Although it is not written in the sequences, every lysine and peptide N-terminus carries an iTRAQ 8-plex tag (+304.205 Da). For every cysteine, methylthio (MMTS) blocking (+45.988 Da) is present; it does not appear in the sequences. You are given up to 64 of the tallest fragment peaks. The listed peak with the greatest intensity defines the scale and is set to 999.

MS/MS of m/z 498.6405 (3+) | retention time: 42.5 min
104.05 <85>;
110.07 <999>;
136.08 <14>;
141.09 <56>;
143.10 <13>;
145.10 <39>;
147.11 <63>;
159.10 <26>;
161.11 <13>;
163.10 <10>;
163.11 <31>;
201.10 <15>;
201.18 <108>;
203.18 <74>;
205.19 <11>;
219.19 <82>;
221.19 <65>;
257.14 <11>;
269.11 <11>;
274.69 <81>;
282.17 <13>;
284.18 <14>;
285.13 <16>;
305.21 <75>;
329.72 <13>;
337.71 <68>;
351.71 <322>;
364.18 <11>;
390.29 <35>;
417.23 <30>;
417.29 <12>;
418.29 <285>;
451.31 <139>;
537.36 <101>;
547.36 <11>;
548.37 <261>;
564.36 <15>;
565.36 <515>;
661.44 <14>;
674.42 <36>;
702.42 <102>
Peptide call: LFHMLPK (95%)
Monoisotopic mass: 1492.9050 Da
Explained intensity: 80%
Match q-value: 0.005
Precursor neutral mass: 1492.900 Da
Fragment assignments: {"104.05": "imm M", "110.07": "imm H", "257.14": "internal-FH-CO", "269.11": "internal-HM", "274.69": "y2²⁺", "285.13": "internal-FH", "305.21": "whole tag", "351.71": "b3²⁺", "390.29": "a1", "417.23": "b4²⁺", "418.29": "b1", "451.31": "y1", "537.36": "a2", "548.37": "y2", "565.36": "b2", "674.42": "a3", "702.42": "b3"}

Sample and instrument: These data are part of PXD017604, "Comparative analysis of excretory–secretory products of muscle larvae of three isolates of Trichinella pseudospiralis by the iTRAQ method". The biological source of the sample is Trichinella pseudospiralis. Excretory-secretory products of muscle larvae from three geographic isolates of Trichinella pseudospiralis (Russia, USA, Australia) were compared by iTRAQ-based quantitative proteomics. Each isolate was labelled with two iTRAQ channels, and all six were pooled, so every run holds all isolates. The sample: material: excretory-secretory products of muscle larvae; time: muscle larva stage; isolates mixed: USA, Australia, Russia (2 channels each). Protease: trypsin. The peptides were measured on Q Exactive.